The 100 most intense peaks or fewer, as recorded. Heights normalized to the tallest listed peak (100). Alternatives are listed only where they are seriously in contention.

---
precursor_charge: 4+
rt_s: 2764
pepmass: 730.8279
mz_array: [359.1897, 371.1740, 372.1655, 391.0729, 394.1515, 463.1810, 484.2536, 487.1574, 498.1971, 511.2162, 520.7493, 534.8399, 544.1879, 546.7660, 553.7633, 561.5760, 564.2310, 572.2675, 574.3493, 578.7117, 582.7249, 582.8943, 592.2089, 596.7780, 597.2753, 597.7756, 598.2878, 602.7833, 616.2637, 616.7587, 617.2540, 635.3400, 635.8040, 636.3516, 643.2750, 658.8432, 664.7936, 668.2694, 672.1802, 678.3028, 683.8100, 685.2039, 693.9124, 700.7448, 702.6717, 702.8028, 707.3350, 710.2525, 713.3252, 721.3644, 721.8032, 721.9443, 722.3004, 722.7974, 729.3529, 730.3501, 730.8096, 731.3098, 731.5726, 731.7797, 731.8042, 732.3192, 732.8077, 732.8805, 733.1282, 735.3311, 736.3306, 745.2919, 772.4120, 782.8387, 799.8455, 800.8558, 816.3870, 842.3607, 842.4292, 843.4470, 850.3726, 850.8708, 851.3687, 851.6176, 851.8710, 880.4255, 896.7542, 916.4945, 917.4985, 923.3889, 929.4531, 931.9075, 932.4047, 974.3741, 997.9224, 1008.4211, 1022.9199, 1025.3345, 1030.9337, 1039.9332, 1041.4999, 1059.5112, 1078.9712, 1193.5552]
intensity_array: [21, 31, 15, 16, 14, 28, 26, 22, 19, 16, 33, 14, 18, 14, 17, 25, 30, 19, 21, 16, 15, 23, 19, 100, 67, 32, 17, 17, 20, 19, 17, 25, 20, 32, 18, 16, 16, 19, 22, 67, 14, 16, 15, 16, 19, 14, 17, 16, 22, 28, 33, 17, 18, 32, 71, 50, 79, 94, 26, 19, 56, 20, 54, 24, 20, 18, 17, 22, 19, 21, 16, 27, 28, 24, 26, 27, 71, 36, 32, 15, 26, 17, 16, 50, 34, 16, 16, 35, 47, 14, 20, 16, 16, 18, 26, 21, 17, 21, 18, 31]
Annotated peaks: 635.3400 y5, 772.4120 y6 +H, 596.7780 y9++ +PC(cam)Y, 678.3028 y10++ +Y, 735.3311 y11++ +N, 799.8455 y12++ +E, 850.3726 y13++ +T, 931.9075 y14++ +Y, 1039.9332 y16++ +SE, 359.1897 b3 +TEK, 616.2637 b5 +PC(cam), 842.4292 b7 +LL, 929.4531 b8 +S, 923.3889 y14-NH3++, 1030.9337 y16-H2O++, 1041.4999 b9-NH3, 520.7493 b9-H2O++, 602.7833 b10-NH3++, 484.2536 int(PC(cam)LL), 597.2753 y9++ iso1, 597.7756 y9++ iso2, 850.8708 y13++ iso1, 851.3687 y13++ iso2, 851.8710 y13++ iso3, 932.4047 y14++ iso1
Interpretation: TEKPC(cam)LLSEYTENYPC(cam)YHSYLPR (confident)
Mods: carbamidomethylation on C5 and carbamidomethylation on C16
Theoretical neutral mass: 2919.3208 Da
Share of listed intensity explained: 31%
Cleavages seen: 12 of 22
Neutral mass: 2919.282 Da

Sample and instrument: Recorded for this sample: organism: Macaca fascicularis; material: sperm. The protein sample was treated with trypsin for digestion. Mass spectrometer: timsTOF Pro.